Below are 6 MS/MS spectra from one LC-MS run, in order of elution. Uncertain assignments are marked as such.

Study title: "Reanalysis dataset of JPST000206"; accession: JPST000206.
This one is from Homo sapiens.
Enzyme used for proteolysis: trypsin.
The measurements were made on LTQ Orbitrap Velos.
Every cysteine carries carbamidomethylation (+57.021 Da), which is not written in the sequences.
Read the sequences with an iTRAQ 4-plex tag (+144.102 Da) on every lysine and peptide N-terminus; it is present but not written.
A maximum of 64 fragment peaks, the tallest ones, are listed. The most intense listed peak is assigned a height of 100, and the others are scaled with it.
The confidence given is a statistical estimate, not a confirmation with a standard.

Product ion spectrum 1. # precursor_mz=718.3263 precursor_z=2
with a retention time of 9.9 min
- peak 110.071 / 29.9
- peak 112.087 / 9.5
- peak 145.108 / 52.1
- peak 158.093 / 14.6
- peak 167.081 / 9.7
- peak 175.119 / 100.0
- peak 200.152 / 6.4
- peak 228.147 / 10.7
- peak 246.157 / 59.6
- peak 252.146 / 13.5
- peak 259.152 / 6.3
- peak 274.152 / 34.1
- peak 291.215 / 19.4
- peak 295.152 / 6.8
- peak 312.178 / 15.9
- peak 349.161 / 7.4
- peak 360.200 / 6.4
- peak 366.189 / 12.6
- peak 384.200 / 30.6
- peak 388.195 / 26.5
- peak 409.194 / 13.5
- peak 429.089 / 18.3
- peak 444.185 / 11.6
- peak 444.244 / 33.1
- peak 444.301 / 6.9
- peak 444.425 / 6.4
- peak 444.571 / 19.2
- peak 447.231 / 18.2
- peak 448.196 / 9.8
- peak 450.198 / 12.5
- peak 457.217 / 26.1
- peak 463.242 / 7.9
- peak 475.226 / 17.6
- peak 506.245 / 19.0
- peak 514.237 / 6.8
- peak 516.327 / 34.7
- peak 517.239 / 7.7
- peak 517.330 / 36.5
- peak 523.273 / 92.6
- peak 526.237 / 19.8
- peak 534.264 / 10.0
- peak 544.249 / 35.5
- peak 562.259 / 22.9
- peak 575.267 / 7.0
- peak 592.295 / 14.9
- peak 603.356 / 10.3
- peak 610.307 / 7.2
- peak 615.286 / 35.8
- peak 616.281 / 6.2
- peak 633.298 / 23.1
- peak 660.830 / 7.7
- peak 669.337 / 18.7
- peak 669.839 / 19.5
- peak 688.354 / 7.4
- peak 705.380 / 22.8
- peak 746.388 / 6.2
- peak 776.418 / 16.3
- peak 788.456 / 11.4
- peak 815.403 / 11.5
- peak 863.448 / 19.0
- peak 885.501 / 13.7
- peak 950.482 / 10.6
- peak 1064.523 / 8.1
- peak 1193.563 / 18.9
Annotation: 175.119 = y1+ +R; 312.178 = y2+ +H; 523.273 = y4+ +PN; 274.152 = b1+ +E; 388.195 = b2+ +N; 475.226 = b3+ +S; 562.259 = b4+ +S; 633.298 = b5+ +A; 158.093 = y1-NH3+; 295.152 = y2-NH3+; 409.194 = y3-NH3+; 506.245 = y4-NH3+; 592.295 = y5-H3PO4+; 705.380 = y6-H3PO4+; 776.418 = y7-H3PO4+; 863.448 = y8-H3PO4+; 950.482 = y9-H3PO4+; 1064.523 = y10-H3PO4+; 457.217 = b3-H2O+; 544.249 = b4-H2O+; 615.286 = b5-H2O+; 815.403 = b7-H3PO4+; 246.157 = a1+; 360.200 = a2+; 447.231 = a3+; 534.264 = a4+; 669.337 = parent-H3PO4++; 349.161 = int. PNH; 110.071 = imm(H); 112.087 = imm(R-NH3); 145.108 = whole tag; 616.281 = b5-H2O+ isotope; 669.839 = parent-H3PO4++ isotope
Candidate: ENSSALS(+79.97)PNHR 0.99
Theoretical neutral mass: 1434.6375 Da
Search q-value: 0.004
Protein: Transcription factor E2F8 (E2F8, A0AVK6)
Precursor neutral mass: 1434.638 Da
Order not fixed by the main ion series: L6-S7, P8-N9

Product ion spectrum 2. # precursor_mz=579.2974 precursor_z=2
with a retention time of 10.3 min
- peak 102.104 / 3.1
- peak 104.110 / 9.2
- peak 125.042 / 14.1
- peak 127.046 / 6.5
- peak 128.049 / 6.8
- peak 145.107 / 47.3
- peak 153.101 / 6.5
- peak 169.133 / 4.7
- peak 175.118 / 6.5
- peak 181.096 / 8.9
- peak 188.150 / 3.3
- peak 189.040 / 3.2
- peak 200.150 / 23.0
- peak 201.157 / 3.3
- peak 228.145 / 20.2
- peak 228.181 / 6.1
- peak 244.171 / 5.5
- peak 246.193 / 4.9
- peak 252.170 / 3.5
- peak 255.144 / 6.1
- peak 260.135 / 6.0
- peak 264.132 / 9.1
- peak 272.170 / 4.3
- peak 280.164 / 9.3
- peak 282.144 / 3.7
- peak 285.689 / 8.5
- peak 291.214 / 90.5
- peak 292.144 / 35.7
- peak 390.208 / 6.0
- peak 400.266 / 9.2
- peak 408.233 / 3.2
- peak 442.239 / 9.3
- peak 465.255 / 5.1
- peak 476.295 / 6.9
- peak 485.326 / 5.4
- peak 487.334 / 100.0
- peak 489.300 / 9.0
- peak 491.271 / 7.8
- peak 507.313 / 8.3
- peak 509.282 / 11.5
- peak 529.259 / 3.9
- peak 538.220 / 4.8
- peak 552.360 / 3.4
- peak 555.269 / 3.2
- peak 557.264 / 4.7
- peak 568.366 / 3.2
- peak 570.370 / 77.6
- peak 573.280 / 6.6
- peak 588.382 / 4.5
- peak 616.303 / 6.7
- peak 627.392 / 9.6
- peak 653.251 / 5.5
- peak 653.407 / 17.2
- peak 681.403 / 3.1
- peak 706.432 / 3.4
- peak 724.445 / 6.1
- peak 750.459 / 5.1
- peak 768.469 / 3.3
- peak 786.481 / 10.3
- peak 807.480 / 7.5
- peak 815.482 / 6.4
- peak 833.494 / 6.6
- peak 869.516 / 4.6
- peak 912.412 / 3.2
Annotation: 291.214 = y1+ +K; 487.334 = y3+ +PV; 292.144 = b1+ +M(+15.99); 570.370 = y4-H3PO4+; 285.689 = y4-H3PO4++; 768.469 = y6-H3PO4+; 573.280 = b4-H3PO4+; 653.251 = b4-H2O+; 145.107 = whole tag
Candidate: M(+15.99)PTT(+79.97)PVK 0.60; alternatively M(+15.99)PT(+79.97)TPVK 0.40
Protein: TBC1 domain family member 22A (TBC1D22A, Q8WUA7)
Precursor neutral mass: 1156.580 Da

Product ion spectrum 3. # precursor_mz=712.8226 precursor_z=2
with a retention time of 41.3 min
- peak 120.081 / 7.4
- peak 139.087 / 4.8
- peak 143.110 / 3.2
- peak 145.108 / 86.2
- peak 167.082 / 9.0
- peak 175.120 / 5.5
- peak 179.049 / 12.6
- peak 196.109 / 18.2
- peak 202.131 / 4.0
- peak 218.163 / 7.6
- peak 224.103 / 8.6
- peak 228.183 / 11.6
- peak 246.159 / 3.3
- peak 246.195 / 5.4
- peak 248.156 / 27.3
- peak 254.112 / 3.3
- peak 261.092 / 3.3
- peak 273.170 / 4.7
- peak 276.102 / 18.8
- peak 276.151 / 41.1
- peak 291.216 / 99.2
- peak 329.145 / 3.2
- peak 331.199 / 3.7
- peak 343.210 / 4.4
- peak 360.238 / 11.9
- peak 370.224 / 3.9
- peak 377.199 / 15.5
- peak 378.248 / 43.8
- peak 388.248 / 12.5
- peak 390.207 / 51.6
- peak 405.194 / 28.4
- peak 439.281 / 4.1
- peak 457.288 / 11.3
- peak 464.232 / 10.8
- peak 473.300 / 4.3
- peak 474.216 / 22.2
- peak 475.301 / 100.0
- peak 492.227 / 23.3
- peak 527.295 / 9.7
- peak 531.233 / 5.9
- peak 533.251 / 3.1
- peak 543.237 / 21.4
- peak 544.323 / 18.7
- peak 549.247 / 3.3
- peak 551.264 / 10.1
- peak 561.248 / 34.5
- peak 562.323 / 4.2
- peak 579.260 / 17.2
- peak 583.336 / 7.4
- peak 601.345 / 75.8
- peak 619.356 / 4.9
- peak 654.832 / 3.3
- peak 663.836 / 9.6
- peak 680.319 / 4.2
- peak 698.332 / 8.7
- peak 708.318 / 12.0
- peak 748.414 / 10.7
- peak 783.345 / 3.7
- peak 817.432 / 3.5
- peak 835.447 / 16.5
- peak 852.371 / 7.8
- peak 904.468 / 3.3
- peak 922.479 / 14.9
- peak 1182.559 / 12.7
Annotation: 291.216 = y1+ +K; 378.248 = y2+ +S; 475.301 = y3+ +P; 276.151 = b1+ +M; 405.194 = b2+ +E; 492.227 = b3+ +S; 579.260 = b4+ +S; 783.345 = b6+ +FG; 360.238 = y2-H2O+; 457.288 = y3-H2O+; 544.323 = y4-H3PO4+; 601.345 = y5-H3PO4+; 748.414 = y6-H3PO4+; 835.447 = y7-H3PO4+; 922.479 = y8-H3PO4+; 474.216 = b3-H2O+; 561.248 = b4-H2O+; 708.318 = b5-H2O+; 852.371 = b7-H3PO4+; 248.156 = a1+; 377.199 = a2+; 464.232 = a3+; 551.264 = a4+; 663.836 = parent-H3PO4++; 120.081 = imm(F); 145.108 = whole tag
Candidate: MESSFGS(+79.97)PSK 0.99
Theoretical neutral mass: 1423.6298 Da
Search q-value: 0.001
Protein: Activating transcription factor 7-interacting protein 1 (ATF7IP, Q6VMQ6)
Precursor neutral mass: 1423.631 Da
Order not fixed by the main ion series: F5-G6

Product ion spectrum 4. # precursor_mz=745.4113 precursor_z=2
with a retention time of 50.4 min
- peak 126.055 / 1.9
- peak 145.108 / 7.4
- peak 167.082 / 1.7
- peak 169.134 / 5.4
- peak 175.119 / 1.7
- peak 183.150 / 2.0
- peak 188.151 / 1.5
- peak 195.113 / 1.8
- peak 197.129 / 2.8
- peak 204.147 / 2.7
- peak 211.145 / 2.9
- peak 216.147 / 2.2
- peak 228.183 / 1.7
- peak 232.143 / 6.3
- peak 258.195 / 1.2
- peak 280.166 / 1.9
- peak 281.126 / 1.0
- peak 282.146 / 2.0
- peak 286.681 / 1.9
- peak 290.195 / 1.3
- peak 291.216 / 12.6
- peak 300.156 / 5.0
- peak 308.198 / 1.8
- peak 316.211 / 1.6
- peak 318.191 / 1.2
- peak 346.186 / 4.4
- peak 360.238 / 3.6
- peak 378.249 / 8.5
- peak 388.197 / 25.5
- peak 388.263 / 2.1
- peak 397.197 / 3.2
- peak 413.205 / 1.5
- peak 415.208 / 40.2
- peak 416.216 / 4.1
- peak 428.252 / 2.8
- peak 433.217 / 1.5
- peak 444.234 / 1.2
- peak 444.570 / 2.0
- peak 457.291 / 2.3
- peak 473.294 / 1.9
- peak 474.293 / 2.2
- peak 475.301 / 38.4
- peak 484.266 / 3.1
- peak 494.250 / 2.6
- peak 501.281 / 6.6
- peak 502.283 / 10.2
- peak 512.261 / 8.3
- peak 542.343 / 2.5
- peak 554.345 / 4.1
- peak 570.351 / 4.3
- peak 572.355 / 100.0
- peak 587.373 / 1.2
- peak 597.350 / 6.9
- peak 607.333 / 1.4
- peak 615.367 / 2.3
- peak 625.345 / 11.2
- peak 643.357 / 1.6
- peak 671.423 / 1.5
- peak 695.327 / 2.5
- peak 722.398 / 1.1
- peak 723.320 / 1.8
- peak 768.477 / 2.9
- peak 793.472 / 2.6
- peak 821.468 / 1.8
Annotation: 291.216 = y1+ +K; 388.263 = y2+ +P; 475.301 = y3+ +S; 232.143 = b1+ +S; 457.291 = y3-H2O+; 821.468 = y6-NH3+; 204.147 = a1+; 360.238 = a2+; 145.108 = whole tag
Candidate: SRS(+79.97)PIIHSPK 0.75; alternatively S(+79.97)RSPIIHSPK 0.10; alternatively anything else 0.15
Protein: Pre-mRNA cleavage complex 2 protein Pcf11 (PCF11, O94913)
Precursor neutral mass: 1488.808 Da

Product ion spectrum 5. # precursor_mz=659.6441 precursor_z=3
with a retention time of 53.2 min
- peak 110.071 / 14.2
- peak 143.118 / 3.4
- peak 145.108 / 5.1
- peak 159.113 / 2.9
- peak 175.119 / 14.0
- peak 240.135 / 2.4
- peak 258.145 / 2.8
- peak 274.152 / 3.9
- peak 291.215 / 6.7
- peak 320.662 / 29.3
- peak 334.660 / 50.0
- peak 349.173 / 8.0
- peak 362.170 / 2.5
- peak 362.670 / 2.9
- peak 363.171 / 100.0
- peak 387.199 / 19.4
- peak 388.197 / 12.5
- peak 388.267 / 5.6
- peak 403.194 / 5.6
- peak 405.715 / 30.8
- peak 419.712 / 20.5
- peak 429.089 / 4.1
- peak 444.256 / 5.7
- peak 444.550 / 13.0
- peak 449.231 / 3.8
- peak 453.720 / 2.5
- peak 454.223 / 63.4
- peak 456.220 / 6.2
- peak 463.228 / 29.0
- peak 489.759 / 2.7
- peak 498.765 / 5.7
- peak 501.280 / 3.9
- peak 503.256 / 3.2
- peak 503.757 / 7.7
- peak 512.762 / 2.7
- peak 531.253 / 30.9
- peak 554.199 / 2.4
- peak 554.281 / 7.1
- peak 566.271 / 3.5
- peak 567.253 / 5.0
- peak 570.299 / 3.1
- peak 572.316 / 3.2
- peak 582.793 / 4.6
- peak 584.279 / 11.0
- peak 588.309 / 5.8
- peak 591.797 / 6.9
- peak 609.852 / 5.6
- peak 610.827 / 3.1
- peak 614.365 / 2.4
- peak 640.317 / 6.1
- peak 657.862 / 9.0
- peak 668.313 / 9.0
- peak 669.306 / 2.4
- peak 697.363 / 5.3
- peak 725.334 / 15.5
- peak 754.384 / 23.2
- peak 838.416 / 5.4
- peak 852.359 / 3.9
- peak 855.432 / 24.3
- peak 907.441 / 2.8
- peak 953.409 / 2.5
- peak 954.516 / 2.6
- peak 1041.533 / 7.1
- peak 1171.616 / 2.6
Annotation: 175.119 = y1+ +R; 387.199 = y3+ +PD; 554.199 = y4+ +S(+79.97); 852.359 = y7+ +GLQ; 953.409 = y8+ +T; 274.152 = b1+ +E; 403.194 = b2+ +E; 531.253 = b3+ +Q; 668.313 = b4+ +H; 334.660 = b4++; 725.334 = b5+ +G; 363.171 = b5++; 838.416 = b6+ +I; 419.712 = b6++; 463.228 = b7++ +S; 512.762 = b8++ +V; 591.797 = b10++ +TG; 456.220 = y4-H3PO4+; 584.279 = y5-H3PO4+; 697.363 = y6-H3PO4+; 754.384 = y7-H3PO4+; 855.432 = y8-H3PO4+; 1041.533 = y10-H3PO4+; 907.441 = b7-H2O+; 454.223 = b7-H2O++; 503.757 = b8-H2O++; 554.281 = b9-H2O++; 582.793 = b10-H2O++; 503.256 = a3+; 640.317 = a4+; 240.135 = int. GIS-H2O; 258.145 = int. GIS; 110.071 = imm(H); 145.108 = whole tag; 669.306 = b4+ isotope
Candidate: EEQHGISVTGLQS(+79.97)PDR 0.99
Theoretical neutral mass: 1975.9122 Da
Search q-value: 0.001
Protein: Rho guanine nucleotide exchange factor 12 (ARHGEF12, Q9NZN5)
Precursor neutral mass: 1975.910 Da
Order not fixed by the main ion series: L11-Q12, P14-D15

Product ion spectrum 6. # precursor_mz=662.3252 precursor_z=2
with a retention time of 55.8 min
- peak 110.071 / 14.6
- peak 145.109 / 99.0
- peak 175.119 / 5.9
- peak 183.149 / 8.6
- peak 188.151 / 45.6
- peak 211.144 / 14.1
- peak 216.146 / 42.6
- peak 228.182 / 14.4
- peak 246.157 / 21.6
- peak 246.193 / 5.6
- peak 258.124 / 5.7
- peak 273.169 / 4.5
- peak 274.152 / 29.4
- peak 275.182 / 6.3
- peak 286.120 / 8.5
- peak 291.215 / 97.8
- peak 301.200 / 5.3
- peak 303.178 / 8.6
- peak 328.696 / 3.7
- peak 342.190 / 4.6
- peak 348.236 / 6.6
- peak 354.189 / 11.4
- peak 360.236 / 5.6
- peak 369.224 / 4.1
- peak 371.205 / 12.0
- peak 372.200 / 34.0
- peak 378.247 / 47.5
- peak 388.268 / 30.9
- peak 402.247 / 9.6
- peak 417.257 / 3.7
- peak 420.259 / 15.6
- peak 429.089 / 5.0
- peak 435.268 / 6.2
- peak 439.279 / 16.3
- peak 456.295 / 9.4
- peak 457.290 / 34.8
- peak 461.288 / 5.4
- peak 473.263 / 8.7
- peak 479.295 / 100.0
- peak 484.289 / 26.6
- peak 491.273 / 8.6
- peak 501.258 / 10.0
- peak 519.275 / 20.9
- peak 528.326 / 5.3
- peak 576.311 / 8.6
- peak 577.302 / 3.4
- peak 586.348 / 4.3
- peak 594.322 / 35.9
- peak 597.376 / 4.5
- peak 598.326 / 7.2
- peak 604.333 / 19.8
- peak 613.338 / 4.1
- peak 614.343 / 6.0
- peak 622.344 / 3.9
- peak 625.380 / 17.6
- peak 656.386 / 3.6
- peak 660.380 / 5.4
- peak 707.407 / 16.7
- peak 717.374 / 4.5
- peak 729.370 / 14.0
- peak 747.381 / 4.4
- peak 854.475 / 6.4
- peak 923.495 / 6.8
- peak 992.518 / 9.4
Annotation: 291.215 = y1+ +K; 378.247 = y2+ +S; 479.295 = y3+ +T; 594.322 = y4+ +D; 707.407 = y5+ +L; 854.475 = y6+ +F; 216.146 = b1+ +A; 303.178 = b2+ +S; 360.236 = y2-H2O+; 461.288 = y3-H2O+; 576.311 = y4-H2O+; 923.495 = y7-H3PO4+; 372.200 = b3-H3PO4+; 747.381 = b6-H3PO4+; 188.151 = a1+; 275.182 = a2+; 613.338 = parent-H3PO4++; 145.109 = whole tag
Candidate: ASS(+79.97)FLDTSK 0.99
Theoretical neutral mass: 1322.6363 Da
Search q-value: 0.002
Protein: DmX-like protein 1 (DMXL1, Q9Y485)
Precursor neutral mass: 1322.636 Da
Order not fixed by the main ion series: none